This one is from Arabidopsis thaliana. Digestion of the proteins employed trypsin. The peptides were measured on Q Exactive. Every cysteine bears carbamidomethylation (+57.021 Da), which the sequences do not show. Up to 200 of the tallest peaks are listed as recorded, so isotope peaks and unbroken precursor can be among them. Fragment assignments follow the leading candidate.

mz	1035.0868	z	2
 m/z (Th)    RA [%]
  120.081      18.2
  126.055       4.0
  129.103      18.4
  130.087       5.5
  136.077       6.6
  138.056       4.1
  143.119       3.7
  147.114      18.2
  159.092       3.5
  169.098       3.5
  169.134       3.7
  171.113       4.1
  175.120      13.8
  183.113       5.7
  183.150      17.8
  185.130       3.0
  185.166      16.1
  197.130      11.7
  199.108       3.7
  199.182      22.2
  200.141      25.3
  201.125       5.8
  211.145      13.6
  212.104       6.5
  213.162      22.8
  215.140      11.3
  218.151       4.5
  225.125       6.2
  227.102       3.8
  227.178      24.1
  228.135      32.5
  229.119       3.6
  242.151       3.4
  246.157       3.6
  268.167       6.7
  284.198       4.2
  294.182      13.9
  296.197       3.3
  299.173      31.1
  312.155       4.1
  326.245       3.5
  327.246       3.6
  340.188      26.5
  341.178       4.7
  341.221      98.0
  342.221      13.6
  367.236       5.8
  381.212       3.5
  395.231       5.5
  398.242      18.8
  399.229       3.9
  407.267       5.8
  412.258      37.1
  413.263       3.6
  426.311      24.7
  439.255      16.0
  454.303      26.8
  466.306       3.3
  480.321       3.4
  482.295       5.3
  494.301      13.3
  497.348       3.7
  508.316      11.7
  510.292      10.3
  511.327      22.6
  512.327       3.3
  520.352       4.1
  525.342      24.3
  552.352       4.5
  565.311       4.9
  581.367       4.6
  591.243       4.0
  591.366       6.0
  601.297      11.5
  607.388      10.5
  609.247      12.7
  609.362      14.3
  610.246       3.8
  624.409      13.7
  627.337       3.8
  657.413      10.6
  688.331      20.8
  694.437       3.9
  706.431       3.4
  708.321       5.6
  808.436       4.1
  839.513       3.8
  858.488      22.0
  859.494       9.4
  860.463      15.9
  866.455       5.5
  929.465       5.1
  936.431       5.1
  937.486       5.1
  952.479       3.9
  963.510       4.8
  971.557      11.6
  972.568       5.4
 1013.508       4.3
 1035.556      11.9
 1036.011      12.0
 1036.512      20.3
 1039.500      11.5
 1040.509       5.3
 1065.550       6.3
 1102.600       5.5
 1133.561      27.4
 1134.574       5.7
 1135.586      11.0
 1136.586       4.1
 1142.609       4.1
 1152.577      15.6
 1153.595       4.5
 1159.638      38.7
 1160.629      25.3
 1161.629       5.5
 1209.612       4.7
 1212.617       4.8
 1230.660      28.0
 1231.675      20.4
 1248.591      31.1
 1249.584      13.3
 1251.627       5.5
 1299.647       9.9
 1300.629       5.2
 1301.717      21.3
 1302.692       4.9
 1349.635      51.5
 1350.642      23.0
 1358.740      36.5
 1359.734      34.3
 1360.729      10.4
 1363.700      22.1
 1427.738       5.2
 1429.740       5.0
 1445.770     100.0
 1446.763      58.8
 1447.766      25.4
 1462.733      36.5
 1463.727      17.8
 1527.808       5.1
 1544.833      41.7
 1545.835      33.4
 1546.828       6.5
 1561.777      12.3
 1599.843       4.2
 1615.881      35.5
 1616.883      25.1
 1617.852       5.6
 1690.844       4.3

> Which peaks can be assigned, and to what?
147.114 y1 | 294.182 y2 | 407.267 y3 | 520.352 y4 | 657.413 y5 | 858.488 y7 | 971.557 y8 | 1102.600 y9 | 1159.638 y10 | 1230.660 y11 | 1301.717 y12 | 1358.740 y13 | 1445.770 y14 | 1544.833 y15 | 1615.881 y16 | 808.436 y16 2+ | 227.178 b2 | 341.221 b3 | 454.303 b4 | 525.342 b5 | 624.409 b6 | 839.513 b9 | 129.103 y1-H2O | 130.087 y1-NH3 | 1142.609 y10-NH3 | 1427.738 y14-H2O | 1527.808 y15-NH3 | 508.316 b5-NH3 | 607.388 b6-NH3 | 199.182 a2 | 426.311 a4 | 497.348 a5 | 143.119 internal AV-CO | 171.113 internal AV | 183.113 internal IS-H2O | 185.130 internal IA | 200.141 internal IN-CO | 201.125 internal IS | 228.135 internal IN | 284.198 internal IAV | 299.173 internal NIA | 398.242 internal NIAV | 412.258 internal INIA | 120.081 imm. F | 342.221 b3 13C | 413.263 internal INIA 13C | 859.494 y7 13C | 972.568 y8 13C | 1359.734 y13 13C | 1360.729 y13 13C2 | 1446.763 y14 13C | 1447.766 y14 13C2 | 1545.835 y15 13C | 1546.828 y15 13C2 | 1616.883 y16 13C

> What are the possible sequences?
LINIAVSGAAGMISNHLLFK
Assignment confidence: 99%

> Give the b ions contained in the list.
b2, b3, b4, b5, b6 and b9.

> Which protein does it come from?
Malate dehydrogenase [NADP], chloroplastic (At5g58330, Q8H1E2), residues 99 to 118; number of other genes with the same peptide: 1.